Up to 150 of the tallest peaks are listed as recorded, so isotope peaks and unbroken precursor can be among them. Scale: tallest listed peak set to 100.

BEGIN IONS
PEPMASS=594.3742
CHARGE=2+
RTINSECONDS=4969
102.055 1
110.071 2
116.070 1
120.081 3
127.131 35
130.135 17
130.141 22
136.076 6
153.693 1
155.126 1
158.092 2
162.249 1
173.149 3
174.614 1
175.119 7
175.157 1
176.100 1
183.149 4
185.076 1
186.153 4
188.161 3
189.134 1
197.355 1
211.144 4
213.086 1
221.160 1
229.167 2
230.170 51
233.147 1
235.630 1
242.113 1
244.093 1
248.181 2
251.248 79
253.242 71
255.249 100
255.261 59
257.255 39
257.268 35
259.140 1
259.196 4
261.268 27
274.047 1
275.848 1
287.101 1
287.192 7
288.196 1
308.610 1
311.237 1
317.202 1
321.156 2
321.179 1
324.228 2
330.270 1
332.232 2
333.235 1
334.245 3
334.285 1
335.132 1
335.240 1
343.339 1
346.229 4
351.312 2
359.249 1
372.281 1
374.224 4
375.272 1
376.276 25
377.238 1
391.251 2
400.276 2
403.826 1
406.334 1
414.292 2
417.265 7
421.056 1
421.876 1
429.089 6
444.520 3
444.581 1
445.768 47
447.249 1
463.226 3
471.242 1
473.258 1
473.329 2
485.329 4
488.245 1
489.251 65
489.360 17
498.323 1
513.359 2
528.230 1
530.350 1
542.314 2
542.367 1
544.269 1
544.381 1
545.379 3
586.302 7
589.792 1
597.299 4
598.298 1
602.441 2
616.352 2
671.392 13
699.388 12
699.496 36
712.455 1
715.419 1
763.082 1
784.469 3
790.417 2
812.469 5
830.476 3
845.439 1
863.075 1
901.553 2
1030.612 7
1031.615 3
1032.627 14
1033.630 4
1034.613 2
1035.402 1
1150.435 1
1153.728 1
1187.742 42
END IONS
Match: (+229.16)-GSDPILK(+229.16) (confidence 0.90) or (+229.16)-GSDPLIK(+229.16) (confidence 0.05)
Modifications: a TMT 6/10/11-plex tag on the N-terminus and a TMT 6/10/11-plex tag on K7 | Precursor mass error: +0.9 ppm | Explained intensity: 37% | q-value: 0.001
Fragment annotation for the first candidate: 376.276 is y1+, 489.360 is y2+, 602.441 is y3+, 699.496 is y4+, 901.553 is y6+, 287.192 is b1+, 374.224 is b2+, 489.251 is b3+, 586.302 is b4+, 699.388 is b5+, 812.469 is b6+, 359.249 is y1-NH3+, 471.242 is b3-H2O+, 259.196 is a1+, 346.229 is a2+, 671.392 is a5+, 1187.742 is p+, 324.228 is internal PIL, 230.170 is cleaved tag, 127.131 is reporter, 130.135 is reporter, 130.141 is reporter, 288.196 is b1+ isotope

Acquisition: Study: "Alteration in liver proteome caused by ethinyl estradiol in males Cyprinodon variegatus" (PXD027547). The sample comes from Cyprinodon variegatus. Recorded for this sample: run type: fraction series; material: liver; sex: male; TMT mix: 5 ethinyl estradiol 100 ng/L pools and 5 solvent control (DMSO) pools; time: 7 days exposure. The digestion used trypsin. What were the spectra measured on? LTQ Orbitrap Elite.